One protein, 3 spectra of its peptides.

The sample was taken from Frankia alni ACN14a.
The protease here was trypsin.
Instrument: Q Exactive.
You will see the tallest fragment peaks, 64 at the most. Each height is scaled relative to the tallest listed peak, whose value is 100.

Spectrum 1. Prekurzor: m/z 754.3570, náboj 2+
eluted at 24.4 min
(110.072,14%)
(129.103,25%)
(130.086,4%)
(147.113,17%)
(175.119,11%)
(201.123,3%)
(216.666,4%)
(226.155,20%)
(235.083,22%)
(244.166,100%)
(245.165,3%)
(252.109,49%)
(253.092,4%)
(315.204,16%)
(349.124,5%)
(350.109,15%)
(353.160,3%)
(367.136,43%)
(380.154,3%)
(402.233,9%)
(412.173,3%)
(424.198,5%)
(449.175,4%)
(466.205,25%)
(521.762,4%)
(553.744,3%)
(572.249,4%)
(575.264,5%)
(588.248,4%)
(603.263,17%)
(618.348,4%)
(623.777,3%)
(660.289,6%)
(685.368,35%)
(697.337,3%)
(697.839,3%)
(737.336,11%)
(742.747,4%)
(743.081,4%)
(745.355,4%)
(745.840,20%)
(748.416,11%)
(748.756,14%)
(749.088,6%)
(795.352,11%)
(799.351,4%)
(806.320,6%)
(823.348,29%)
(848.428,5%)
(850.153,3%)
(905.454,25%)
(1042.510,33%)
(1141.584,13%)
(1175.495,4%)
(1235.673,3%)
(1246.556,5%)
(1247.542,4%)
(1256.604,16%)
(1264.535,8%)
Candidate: NHDVHGYPWSAPK (0.99)
Peak identities: y1 147.113; y2 244.166; y3 315.204; y4 402.233; y6 685.368; y7 848.428; y8 905.454; y9 1042.510; y9^2 521.762; y10 1141.584; y11 1256.604; y12^2 697.337; b2 252.109; b3 367.136; b4 466.205; b5 603.263; b6 660.289; b7 823.348; b7^2 412.173; b9^2 553.744; b11 1264.535; y1-H2O 129.103; y1-NH3 130.086; y2-H2O 226.155; b2-NH3 235.083; b3-H2O 349.124; b3-NH3 350.109; b4-NH3 449.175; b7-NH3 806.320; b10-H2O 1175.495; b10-H2O^2 588.248; b11-H2O 1246.556; b11-H2O^2 623.777; a7 795.352; p-H2O^2 745.355; p-NH3^2 745.840; HD internal 253.092; Imm-H 110.072; y12^2 M+1 697.839

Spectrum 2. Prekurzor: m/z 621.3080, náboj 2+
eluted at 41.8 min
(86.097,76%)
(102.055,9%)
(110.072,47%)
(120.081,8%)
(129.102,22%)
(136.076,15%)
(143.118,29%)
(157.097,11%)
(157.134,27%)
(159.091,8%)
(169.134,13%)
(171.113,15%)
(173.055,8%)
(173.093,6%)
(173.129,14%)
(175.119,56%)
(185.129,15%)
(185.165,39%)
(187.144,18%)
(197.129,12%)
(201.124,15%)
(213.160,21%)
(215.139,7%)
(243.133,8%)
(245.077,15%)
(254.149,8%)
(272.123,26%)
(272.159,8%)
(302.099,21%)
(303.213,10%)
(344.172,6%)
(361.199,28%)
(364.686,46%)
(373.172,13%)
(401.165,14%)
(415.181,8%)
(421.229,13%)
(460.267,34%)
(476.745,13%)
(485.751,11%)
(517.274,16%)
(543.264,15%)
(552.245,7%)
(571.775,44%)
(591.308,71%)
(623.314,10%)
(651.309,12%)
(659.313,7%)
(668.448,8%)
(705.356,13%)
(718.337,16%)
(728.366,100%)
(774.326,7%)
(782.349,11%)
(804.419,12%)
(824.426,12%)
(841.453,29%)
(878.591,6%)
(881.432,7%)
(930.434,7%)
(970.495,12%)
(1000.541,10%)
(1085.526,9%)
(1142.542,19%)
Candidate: VGDELHMVWR (0.99)
Peak identities: y1 175.119; y2 361.199; y3 460.267; y4 591.308; y5 728.366; y5^2 364.686; y6 841.453; y6^2 421.229; y7 970.495; y7^2 485.751; y8 1085.526; y8^2 543.264; y9 1142.542; y9^2 571.775; b2 157.097; b3 272.123; b4 401.165; b6 651.309; b7 782.349; y2-NH3 344.172; y6-NH3 824.426; y7-H2O^2 476.745; a2 129.102; a4 373.172; a6 623.314; GD internal 173.055; EL-CO internal 215.139; EL internal 243.133; DE internal 245.077; GDE internal 302.099; GDEL internal 415.181; Imm-L/I 86.097; Imm-E 102.055; Imm-H 110.072; Imm-W 159.091

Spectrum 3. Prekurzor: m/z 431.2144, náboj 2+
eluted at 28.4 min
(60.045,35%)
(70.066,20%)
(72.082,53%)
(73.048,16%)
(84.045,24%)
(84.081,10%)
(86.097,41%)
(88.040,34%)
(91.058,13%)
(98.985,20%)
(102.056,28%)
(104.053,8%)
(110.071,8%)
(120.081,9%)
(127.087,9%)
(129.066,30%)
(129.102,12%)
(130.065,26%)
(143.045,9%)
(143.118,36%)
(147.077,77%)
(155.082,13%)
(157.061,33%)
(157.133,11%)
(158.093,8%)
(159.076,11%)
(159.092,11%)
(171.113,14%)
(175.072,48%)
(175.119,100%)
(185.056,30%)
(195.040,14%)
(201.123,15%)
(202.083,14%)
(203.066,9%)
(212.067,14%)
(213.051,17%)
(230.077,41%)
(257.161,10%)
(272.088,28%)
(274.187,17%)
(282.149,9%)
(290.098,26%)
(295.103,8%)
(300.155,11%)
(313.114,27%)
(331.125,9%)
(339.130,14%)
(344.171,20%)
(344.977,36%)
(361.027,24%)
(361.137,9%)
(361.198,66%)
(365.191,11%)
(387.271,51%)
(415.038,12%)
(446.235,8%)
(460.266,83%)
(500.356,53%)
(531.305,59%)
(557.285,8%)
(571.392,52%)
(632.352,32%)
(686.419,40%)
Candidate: DNTAVWR (0.99)
Peak identities: y1 175.119; y2 361.198; y3 460.266; y4 531.305; y5 632.352; b2 230.077; b3 331.125; y1-NH3 158.093; y2-NH3 344.171; y6-NH3^2 365.191; b2-H2O 212.067; b2-NH3 213.051; b3-H2O 313.114; a1 88.040; a2 202.083; Imm-V 72.082; Imm-W 159.092
Another precursor seems to contribute: SSDALIVR, charge 2, m/z 430.75; its peaks: b2 175.072; y2 274.187; b3 290.098; b4 361.137; y3 387.271; y4 500.356; y5 571.392; y6 686.419

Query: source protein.
PLL-like beta propeller domain-containing protein (FRAAL2217, Q0RNM0).

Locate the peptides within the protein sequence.
NHDVHGYPWSAPK (572-584), DNTAVWR (626-632), VGDELHMVWR (717-726).

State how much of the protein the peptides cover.
Sequence coverage is 4% (30 of 741 residues).